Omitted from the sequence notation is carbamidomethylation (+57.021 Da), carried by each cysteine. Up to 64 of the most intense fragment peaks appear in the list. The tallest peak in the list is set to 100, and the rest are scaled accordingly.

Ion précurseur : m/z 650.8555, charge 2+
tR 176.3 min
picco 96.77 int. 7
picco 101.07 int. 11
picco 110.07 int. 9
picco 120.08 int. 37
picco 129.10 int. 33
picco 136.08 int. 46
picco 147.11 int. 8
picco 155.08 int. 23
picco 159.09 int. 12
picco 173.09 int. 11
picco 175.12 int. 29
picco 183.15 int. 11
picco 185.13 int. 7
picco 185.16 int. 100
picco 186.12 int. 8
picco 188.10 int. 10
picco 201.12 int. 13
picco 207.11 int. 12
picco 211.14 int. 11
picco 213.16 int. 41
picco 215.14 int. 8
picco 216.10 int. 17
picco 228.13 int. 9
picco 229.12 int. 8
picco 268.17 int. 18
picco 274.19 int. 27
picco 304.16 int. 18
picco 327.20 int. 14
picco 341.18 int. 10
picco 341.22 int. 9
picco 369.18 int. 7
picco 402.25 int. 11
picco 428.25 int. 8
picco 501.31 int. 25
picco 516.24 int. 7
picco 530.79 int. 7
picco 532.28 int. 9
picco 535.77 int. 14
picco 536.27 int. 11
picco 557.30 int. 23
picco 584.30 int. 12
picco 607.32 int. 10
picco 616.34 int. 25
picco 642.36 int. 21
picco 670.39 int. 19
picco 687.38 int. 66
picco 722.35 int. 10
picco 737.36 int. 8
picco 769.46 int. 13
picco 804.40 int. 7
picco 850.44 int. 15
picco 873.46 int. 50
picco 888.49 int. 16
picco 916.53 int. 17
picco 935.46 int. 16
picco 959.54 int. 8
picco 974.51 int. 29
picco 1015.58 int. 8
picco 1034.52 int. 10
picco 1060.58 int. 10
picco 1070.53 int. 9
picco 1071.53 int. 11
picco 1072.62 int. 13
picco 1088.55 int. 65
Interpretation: VINTWADVLNR (50%) or VLNTWADVLNR (50%)
Precursor neutral mass: 1299.696 Da
Assignments for the leading candidate: 175.12: y(1) | 402.25: y(3) | 501.31: y(4) | 616.34: y(5) | 687.38: y(6) | 873.46: y(7) | 974.51: y(8) | 1088.55: y(9) | 213.16: b(2) | 327.20: b(3) | 428.25: b(4) | 1070.53: y(9)-H2O | 1071.53: y(9)-NH3 | 535.77: y(9)-H2O^2+ | 536.27: y(9)-NH3^2+ | 185.16: a(2) | 188.10: int. NT-CO | 216.10: int. NT | 228.13: int. IN | 159.09: immonium W

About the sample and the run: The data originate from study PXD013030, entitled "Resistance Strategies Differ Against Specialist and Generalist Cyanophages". Sample conditions: organism: Synechococcus; treatment: cyanophage infection. The digestion used trypsin. Fragment spectra were generated by HCD and measured on Q Exactive.